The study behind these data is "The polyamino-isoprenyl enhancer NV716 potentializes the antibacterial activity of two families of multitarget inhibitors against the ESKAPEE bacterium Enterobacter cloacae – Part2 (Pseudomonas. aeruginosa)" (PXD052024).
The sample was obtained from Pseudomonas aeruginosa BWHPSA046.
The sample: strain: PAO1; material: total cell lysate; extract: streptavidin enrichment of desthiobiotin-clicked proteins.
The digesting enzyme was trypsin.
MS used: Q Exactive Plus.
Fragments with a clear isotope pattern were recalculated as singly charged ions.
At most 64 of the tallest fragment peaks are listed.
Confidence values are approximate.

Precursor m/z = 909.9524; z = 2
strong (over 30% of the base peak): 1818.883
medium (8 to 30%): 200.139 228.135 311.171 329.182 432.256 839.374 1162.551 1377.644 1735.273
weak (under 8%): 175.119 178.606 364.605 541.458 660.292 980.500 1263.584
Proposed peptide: (cam)-GITINTSHVEYDSAVR
Chance of being right: 0.70
Neutral mass: 1817.890 Da
Peaks accounted for: y1 = 175.12 | a2 = 200.14 | b2 = 228.14 | b3-H2O = 311.17 | b3 = 329.18 | y4 = 432.26 | y7 = 839.37 | b9 = 980.50 | y10 = 1162.55 | y11 = 1263.58 | y12 = 1377.64